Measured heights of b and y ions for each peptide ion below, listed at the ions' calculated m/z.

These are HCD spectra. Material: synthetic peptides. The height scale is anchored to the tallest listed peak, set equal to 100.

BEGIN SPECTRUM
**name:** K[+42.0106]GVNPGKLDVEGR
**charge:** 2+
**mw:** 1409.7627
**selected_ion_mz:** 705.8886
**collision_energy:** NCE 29
175.119: 5 "y1"
228.134: 24 "b2"
232.140: 17 "y2"
327.203: 43 "b3"
361.183: 7 "y3"
437.243: 2 "y8^2"
441.246: 34 "b4"
460.251: 17 "y4"
485.769: 15 "y9^2"
538.298: 2 "b5"
542.791: 19 "y10^2"
575.278: 15 "y5"
592.325: 9 "y11^2"
620.836: 15 "y12^2"
688.362: 26 "y6"
723.415: 2 "b7"
816.457: 5 "y7"
836.499: 2 "b8"
873.479: 13 "y8"
951.526: 10 "b9"
970.532: 100 "y9"
1050.594: 2 "b10"
1084.575: 26 "y10"
1179.637: 7 "b11"
1183.643: 5 "y11"
1240.664: 4 "y12"
END SPECTRUM

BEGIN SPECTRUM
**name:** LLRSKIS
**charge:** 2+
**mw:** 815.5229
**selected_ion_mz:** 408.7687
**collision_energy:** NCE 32
106.050: 10 "y1"
219.134: 7 "y2"
227.175: 3 "b2"
299.705: 9 "b5^2"
356.247: 43 "b6^2"
383.277: 7 "b3"
470.309: 3 "b4"
590.362: 7 "y5"
598.404: 100 "b5"
703.446: 10 "y6"
711.488: 6 "b6"
END SPECTRUM

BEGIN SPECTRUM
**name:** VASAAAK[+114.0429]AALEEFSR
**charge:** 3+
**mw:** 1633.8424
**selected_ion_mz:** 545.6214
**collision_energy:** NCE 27
171.113: 64 "b2"
175.119: 6 "y1"
258.145: 13 "b3"
262.151: 12 "y2"
329.182: 5 "b4"
334.156: 1 "y5^2"
390.698: 7 "y6^2"
392.719: 1 "b8^2"
400.219: 6 "b5"
409.219: 23 "y3"
428.238: 2 "b9^2"
471.256: 3 "b6"
538.262: 43 "y4"
582.804: 31 "y9^2"
618.323: 42 "y10^2"
653.841: 55 "y11^2"
667.305: 78 "y5"
689.360: 18 "y12^2"
713.394: 3 "b7"
732.876: 100 "y13^2"
768.394: 49 "y14^2"
780.389: 62 "y6"
784.431: 3 "b8"
851.426: 64 "y7"
855.468: 9 "b9"
922.463: 86 "y8"
1164.601: 11 "y9"
1235.638: 6 "y10"
1306.675: 3 "y11"
END SPECTRUM

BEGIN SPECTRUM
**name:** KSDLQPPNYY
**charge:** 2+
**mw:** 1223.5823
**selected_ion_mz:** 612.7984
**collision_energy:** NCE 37
182.081: 74 "y1"
216.134: 5 "b2"
286.656: 5 "b5^2"
331.161: 16 "b3"
335.182: 5 "b6^2"
345.145: 26 "y2"
556.240: 29 "y4"
572.304: 61 "b5"
653.293: 100 "y5"
669.357: 18 "b6"
880.452: 39 "b8"
1043.516: 5 "b9"
END SPECTRUM

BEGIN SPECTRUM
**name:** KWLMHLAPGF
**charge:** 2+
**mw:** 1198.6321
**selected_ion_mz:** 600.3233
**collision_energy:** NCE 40
166.086: 59 "y1"
223.108: 21 "y2"
315.182: 6 "b2"
320.160: 100 "y3"
348.686: 17 "b5^2"
391.198: 8 "y4"
428.266: 3 "b3"
440.747: 3 "b7^2"
559.306: 15 "b4"
641.341: 3 "y6"
696.365: 30 "b5"
809.449: 6 "b6"
880.486: 8 "b7"
1071.544: 2 "y9"
END SPECTRUM

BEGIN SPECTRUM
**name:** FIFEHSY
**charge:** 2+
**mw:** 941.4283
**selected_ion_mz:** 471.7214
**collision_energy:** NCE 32
182.081: 34 "y1"
261.160: 23 "b2"
269.113: 6 "y2"
406.172: 100 "y3"
535.215: 21 "y4"
682.283: 98 "y5"
795.367: 20 "y6"
END SPECTRUM

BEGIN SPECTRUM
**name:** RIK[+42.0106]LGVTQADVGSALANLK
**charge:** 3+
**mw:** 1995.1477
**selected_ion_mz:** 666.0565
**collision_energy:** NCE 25
147.113: 2 "y1"
260.197: 2 "y2"
305.705: 1 "b5^2"
355.240: 5 "b6^2"
374.240: 7 "y3"
405.763: 17 "b7^2"
436.764: 2 "y9^2"
440.298: 5 "b3"
445.277: 9 "y4"
469.793: 10 "b8^2"
494.277: 2 "y10^2"
505.311: 32 "b9^2"
553.382: 9 "b4"
558.361: 11 "y5"
562.825: 37 "b10^2"
593.825: 1 "y12^2"
610.404: 7 "b5"
612.359: 16 "b11^2"
629.398: 11 "y6"
640.870: 9 "b12^2"
644.349: 4 "y13^2"
684.386: 1 "b13^2"
709.472: 50 "b6"
716.430: 19 "y7"
719.904: 2 "b14^2"
773.452: 100 "y8"
776.446: 2 "b15^2"
810.520: 16 "b7"
811.965: 2 "b16^2"
868.986: 1 "b17^2"
872.520: 16 "y9"
938.578: 10 "b8"
987.547: 32 "y10"
1009.615: 7 "b9"
1058.584: 17 "y11"
1124.642: 26 "b10"
1186.643: 2 "y12"
END SPECTRUM

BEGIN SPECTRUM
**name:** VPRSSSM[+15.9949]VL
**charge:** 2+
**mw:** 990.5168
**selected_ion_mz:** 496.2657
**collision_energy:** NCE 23
132.102: 14 "y1"
197.128: 1 "b2"
231.170: 24 "y2"
353.230: 2 "b3"
378.206: 2 "y3"
381.184: 97 "b7^2"
430.718: 70 "b8^2"
446.731: 14 "y8^2"
527.294: 2 "b5"
614.326: 5 "b6"
761.361: 100 "b7"
795.403: 4 "y7"
860.429: 40 "b8"
892.456: 9 "y8"
END SPECTRUM

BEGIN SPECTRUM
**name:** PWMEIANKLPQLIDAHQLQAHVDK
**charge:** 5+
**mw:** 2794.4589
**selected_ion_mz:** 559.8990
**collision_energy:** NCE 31
147.113: 36 "y1"
249.637: 5 "y4^2"
262.140: 46 "y2"
284.139: 100 "b2"
359.193: 13 "y9^3"
361.208: 31 "y3"
382.872: 31 "y10^3"
415.180: 33 "b3"
458.909: 10 "y12^3"
469.756: 10 "y8^2"
485.744: 10 "b8^2"
496.604: 3 "y13^3"
498.267: 23 "y4"
538.286: 44 "y9^2"
539.290: 13 "y14^3"
542.286: 31 "b9^2"
544.222: 87 "b4"
569.304: 28 "y5"
571.641: 82 "y15^3"
573.804: 54 "y10^2"
590.813: 13 "b10^2"
609.336: 5 "y16^3"
631.318: 85 "y11^2"
652.034: 3 "y17^3"
654.842: 21 "b11^2"
657.307: 41 "b5"
687.860: 56 "y12^2"
690.048: 5 "y18^3"
697.363: 21 "y6"
711.384: 15 "b12^2"
713.727: 10 "y19^3"
728.344: 23 "b6"
744.402: 67 "y13^2"
751.422: 10 "y20^3"
794.436: 13 "y21^3"
808.431: 18 "y14^2"
810.447: 31 "y7"
812.427: 5 "b21^3"
842.387: 8 "b7"
856.958: 62 "y15^2"
913.500: 8 "y16^2"
938.505: 21 "y8"
970.482: 13 "b8"
1075.564: 8 "y9"
1083.566: 15 "b9"
1146.601: 5 "y10"
1261.628: 5 "y11"
END SPECTRUM

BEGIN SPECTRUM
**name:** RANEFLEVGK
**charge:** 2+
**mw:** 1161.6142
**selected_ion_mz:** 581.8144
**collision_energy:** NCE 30
147.113: 17 "y1"
204.134: 59 "y2"
303.203: 36 "y3"
309.653: 5 "b5^2"
366.195: 6 "b6^2"
430.717: 4 "b7^2"
432.245: 7 "y4"
471.231: 8 "b4"
545.329: 2 "y5"
618.299: 18 "b5"
692.398: 3 "y6"
731.383: 26 "b6"
860.426: 100 "b7"
959.495: 36 "b8"
1016.516: 23 "b9"
END SPECTRUM

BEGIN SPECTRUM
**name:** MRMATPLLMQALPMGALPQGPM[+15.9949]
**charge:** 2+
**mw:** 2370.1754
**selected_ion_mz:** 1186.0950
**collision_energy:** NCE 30
166.053: 3 "y1"
263.106: 25 "y2"
320.127: 38 "y3"
448.186: 3 "y4"
490.226: 1 "b4"
545.239: 100 "y5"
591.274: 6 "b5"
622.819: 1 "b11^2"
658.323: 9 "y6"
786.381: 1 "y8"
801.411: 3 "b7"
857.437: 1 "b16^2"
914.495: 5 "b8"
1014.475: 16 "y10"
1045.536: 4 "b9"
1127.559: 2 "y11"
1173.594: 3 "b10"
1244.631: 6 "b11"
1357.715: 24 "b12"
1585.808: 1 "b14"
1713.867: 2 "b16"
1826.951: 11 "b17"
END SPECTRUM

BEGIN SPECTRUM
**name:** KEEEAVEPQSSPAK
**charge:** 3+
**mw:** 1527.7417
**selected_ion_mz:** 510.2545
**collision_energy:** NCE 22
294.137: 1 "b5^2"
315.203: 2 "y3"
343.671: 6 "b6^2"
357.693: 100 "y7^2"
402.235: 3 "y4"
408.193: 7 "b7^2"
422.214: 3 "y8^2"
489.267: 10 "y5"
516.230: 2 "b4"
587.267: 24 "b5"
617.325: 3 "y6"
686.336: 25 "b6"
714.378: 37 "y7"
815.378: 23 "b7"
843.421: 3 "y8"
END SPECTRUM

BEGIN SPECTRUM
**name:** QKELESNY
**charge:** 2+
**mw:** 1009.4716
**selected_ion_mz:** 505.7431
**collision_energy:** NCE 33
182.081: 100 "y1"
257.161: 6 "b2"
296.124: 19 "y2"
314.669: 2 "b5^2"
358.185: 1 "b6^2"
383.156: 5 "y3"
386.203: 21 "b3"
415.206: 2 "b7^2"
499.287: 8 "b4"
512.199: 1 "y4"
628.330: 10 "b5"
715.362: 8 "b6"
829.405: 10 "b7"
882.420: 4 "y7"
END SPECTRUM